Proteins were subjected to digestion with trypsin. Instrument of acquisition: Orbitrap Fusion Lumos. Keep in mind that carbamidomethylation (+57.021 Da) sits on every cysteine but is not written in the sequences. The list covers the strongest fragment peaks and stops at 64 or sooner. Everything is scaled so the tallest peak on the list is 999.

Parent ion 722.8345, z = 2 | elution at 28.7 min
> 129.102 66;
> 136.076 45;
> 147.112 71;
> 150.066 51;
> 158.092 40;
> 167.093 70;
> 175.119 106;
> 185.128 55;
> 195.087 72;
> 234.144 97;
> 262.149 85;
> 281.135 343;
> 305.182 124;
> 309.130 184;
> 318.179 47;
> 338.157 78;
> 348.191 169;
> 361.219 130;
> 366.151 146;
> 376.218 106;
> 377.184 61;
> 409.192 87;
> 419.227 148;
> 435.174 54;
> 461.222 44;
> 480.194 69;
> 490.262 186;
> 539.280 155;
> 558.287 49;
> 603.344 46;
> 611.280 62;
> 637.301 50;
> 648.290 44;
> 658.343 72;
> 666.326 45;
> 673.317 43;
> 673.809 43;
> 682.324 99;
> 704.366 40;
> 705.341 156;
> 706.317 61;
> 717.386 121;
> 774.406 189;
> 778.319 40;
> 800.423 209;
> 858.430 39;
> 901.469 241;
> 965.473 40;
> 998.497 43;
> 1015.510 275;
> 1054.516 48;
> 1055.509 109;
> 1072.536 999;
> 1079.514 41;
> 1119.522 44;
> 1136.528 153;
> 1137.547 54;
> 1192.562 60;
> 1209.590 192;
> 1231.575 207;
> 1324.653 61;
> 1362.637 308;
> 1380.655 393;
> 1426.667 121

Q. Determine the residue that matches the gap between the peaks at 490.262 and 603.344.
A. gap=113.082; residue=leucine or isoleucine (L/I); residue mass=113.084

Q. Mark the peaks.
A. 158.092 [y1-NH3] | 175.119 [y1] | 262.149 [y2] | 281.135 [a4] | 309.130 [b4] | 338.157 [a5] | 361.219 [y3] | 366.151 [b5] | 480.194 [b6] | 490.262 [y4] | 603.344 [y5] | 637.301 [y11^2] | 717.386 [y6] | 778.319 [b9-CH4SO] | 800.423 [y7-CH4SO] | 901.469 [y8-CH4SO] | 965.473 [y8] | 1015.510 [y9-CH4SO] | 1072.536 [y10-CH4SO] | 1079.514 [y9] | 1119.522 [b12-CH4SO] | 1136.528 [y10] | 1209.590 [y11-CH4SO]

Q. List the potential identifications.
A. GGGHGNTM(ox)NIEVSR
Estimated probability: 99%
Other candidates: nothing close

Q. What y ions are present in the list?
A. y1, y2, y3, y4, y5, y6, y8, y9, y10 and y11.

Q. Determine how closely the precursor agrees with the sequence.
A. Error +1.4 ppm vs. calculated m/z 722.8335.

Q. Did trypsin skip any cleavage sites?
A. There are none.